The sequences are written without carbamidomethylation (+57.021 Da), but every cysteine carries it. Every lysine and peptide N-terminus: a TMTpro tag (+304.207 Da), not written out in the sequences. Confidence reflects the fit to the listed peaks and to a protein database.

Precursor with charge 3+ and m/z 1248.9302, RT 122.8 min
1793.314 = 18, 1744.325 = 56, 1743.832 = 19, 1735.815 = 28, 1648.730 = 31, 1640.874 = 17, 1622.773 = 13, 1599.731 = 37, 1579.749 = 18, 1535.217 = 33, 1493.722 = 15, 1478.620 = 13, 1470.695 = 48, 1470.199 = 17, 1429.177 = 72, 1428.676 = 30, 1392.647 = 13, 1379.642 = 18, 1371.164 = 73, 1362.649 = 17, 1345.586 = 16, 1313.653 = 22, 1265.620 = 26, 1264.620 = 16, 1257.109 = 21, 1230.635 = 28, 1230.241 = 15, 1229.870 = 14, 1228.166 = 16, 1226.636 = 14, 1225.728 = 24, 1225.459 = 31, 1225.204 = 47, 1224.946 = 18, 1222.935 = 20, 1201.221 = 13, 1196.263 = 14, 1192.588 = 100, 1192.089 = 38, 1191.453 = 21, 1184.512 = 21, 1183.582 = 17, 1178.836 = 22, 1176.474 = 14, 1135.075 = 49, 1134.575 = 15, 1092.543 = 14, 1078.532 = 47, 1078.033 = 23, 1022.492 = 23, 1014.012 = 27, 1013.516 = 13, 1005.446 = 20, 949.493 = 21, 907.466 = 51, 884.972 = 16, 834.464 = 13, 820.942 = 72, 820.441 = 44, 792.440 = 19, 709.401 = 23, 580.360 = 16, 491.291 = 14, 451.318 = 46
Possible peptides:
1. WLTEEEKDQEEEIDELDDT[Phospho]EEK	0.99
Mods: phosphorylation on T19; Elemental formula: C139[13C]21H250N29[15N]6O64P; Mass error: +1.1 ppm; Share of listed intensity explained: 39%; Backbone bonds with an ion: 12 of 21; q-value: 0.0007; Taxon: Plasmodium falciparum; Observed mass: 3743.769 Da; Residues whose order the peaks leave open: L2-E4, K7-D8, Q9-E11, E15-D17, D18-T19
Fragment ions: 451.32 y1 | 580.36 y2 | 709.40 y3 | 1005.45 y5 | 491.29 b1 | 834.46 b4 | 1092.54 b6 | 820.44 b8^2 | 1013.52 b11^2 | 1078.03 b12^2 | 1134.58 b13^2 | 1192.09 b14^2 | 792.44 y4-98 | 907.47 y5-98 | 1022.49 y6-98 | 1264.62 y8-98 | 1379.64 y9-98 | 1183.58 b14-17^2 | 820.94 b8^2 iso1 | 1014.01 b11^2 iso1 | 1078.53 b12^2 iso1 | 1192.59 b14^2 iso1

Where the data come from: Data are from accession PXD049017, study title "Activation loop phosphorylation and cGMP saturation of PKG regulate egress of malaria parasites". The sample under study is from Plasmodium falciparum 3D7. Saponin-lysed schizonts, urea extraction, LysC/trypsin digestion, TMTpro 18-plex labelling, SMOAC (TiO2 and Fe-NTA) phosphopeptide enrichment, high-pH reversed-phase fractionation; nanoLC on 50 cm EASY-Spray column, Orbitrap DDA with HCD MS2 and SPS MS3. Sample conditions: strain: 3D7; material: schizonts; treatment: compound 2 for 2 h then washout for 15 min; extract: phosphopeptides (SMOAC TiO2 and Fe-NTA), high pH reversed-phase fraction; tmt mix: PKG-GFP control, pkg T695A and pkg T695E lines (rapamycin treated), 3 biological x 2 technical replicates; fraction: 4. Cleavage enzyme: trypsin. Acquisition: CID on Orbitrap Eclipse.